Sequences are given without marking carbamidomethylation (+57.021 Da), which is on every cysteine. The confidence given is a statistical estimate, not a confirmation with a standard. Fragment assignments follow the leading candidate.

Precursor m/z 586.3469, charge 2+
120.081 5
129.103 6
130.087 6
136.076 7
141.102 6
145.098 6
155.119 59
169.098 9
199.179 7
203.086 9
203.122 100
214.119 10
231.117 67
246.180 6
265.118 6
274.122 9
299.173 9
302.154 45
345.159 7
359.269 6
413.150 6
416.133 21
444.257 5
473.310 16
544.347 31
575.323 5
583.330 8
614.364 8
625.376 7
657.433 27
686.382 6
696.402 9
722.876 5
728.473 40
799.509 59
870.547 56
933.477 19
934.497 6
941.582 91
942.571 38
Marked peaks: y2 (246.180) | y3 (359.269) | y4 (473.310) | y5 (544.347) | y6 (657.433) | y7 (728.473) | y8 (799.509) | y9 (870.547) | y10 (941.582) | b2 (231.117) | b3 (302.154) | y1-H2O (129.103) | y1-NH3 (130.087) | a2 (203.122) | internal-MA (203.086) | internal-AAA (214.119) | internal-MAA (274.122) | internal-IAN (299.173) | internal-MAAA (345.159)
Match: VMAAAAIANIVK
How sure: almost certain
Next best: nothing close
Theoretical neutral mass: 1170.6795 Da; Matched intensity: 71%; Cleavages seen: 9 of 11; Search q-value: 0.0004

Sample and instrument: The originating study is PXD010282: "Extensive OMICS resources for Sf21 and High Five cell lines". Organisms in this study: Spodoptera frugiperda and Trichoplusia ni. Experimental condition: strain: High Five; material: cells; extract: tryptic peptides, high pH reversed-phase prefractionated; method: MaxQuant Andromeda peak list, HCD FTMS. Digestion: trypsin. Note that fragments of known charge are reported as if singly charged.